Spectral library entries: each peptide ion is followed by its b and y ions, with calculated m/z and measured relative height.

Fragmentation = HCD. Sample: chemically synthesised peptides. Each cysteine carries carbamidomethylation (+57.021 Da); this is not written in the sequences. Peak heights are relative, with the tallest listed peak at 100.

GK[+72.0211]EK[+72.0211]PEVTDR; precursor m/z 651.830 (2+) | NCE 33
175.119;21 = y1+
258.145;34 = b2+
290.146;2 = y2+
358.682;4 = y6++
387.187;18 = b3+
391.194;8 = y3+
458.740;3 = y7++
490.262;8 = y4+
587.304;7 = b4+
619.305;3 = y5+
623.320;2 = y9++
716.357;100 = y6+
916.473;26 = y7+
1045.516;42 = y8+

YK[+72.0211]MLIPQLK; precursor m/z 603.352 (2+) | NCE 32
147.113;62 = y1+
260.197;16 = y2+
364.187;42 = b2+
388.255;4 = y3+
473.757;1 = b7++
485.308;100 = y4+
495.227;15 = b3+
521.820;3 = y8++
598.392;11 = y5+
608.311;9 = b4+
711.476;19 = y6+
721.395;6 = b5+
818.448;1 = b6+
842.517;43 = y7+
946.507;3 = b7+
1042.633;6 = y8+
1059.591;1 = b8+

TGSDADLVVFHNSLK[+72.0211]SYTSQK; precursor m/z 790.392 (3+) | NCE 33
147.113;36 = y1+
159.076;100 = b2+
181.605;21 = y3++
246.108;23 = b3+
275.171;19 = y2+
361.135;30 = b4+
362.203;43 = y3+
432.173;10 = b5+
463.251;33 = y4+
547.199;10 = b6+
626.314;24 = y5+
660.284;6 = b7+
682.844;47 = y11++
713.346;57 = y6+
756.378;35 = y12++
759.352;5 = b8+
805.912;41 = y13++
855.446;28 = y14++
911.989;23 = y15++
913.463;44 = y7+
969.502;34 = y16++
1005.021;16 = y17++
1026.547;18 = y8+
1062.534;19 = y18++
1106.050;13 = y19++
1113.579;36 = y9+
1134.561;14 = y20++
1227.622;55 = y10+
1364.680;44 = y11+
1511.749;31 = y12+
1610.817;18 = y13+
1709.886;5 = y14+

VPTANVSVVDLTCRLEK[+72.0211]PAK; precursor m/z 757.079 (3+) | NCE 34
147.113;32 = y1+
197.128;30 = b2+
218.150;12 = y2+
298.176;15 = b3+
315.203;100 = y3+
369.213;14 = b4+
457.277;1 = y7++
483.256;30 = b5+
515.319;32 = y4+
582.325;5 = b6+
587.816;10 = y9++
644.361;31 = y5+
669.357;4 = b7+
701.872;14 = y11++
756.896;2 = b14++
768.425;4 = b8+
877.959;1 = b16++
913.547;3 = y7+
982.520;4 = b10+
1037.054;72 = y18++
1062.062;2 = b19++
1402.736;4 = y11+

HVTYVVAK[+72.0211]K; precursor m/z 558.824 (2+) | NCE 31
147.113;30 = y1+
237.135;100 = b2+
300.661;1 = b5++
338.182;9 = b3+
347.229;35 = y2+
350.195;2 = b6++
385.713;1 = b7++
418.266;23 = y3+
501.246;8 = b4+
517.334;14 = y4+
600.314;15 = b5+
699.382;11 = b6+
770.420;11 = b7+
779.466;11 = y6+
880.514;62 = y7+
970.536;1 = b8+
979.582;13 = y8+

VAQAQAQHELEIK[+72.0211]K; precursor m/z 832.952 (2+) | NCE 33
147.113;100 = y1+
171.113;40 = b2+
299.171;79 = b3+
347.229;98 = y2+
370.208;28 = b4+
747.899;27 = y12++
968.541;52 = y7+
1167.637;44 = y9+
1205.591;40 = b11+
1318.675;37 = b12+
1366.733;32 = y11+

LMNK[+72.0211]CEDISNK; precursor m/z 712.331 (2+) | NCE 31
147.113;57 = y1+
245.132;45 = b2+
261.156;20 = y2+
348.188;100 = y3+
359.175;21 = b3+
461.272;52 = y4+
559.291;33 = b4+
576.299;48 = y5+
705.341;72 = y6+
1076.475;1 = b8+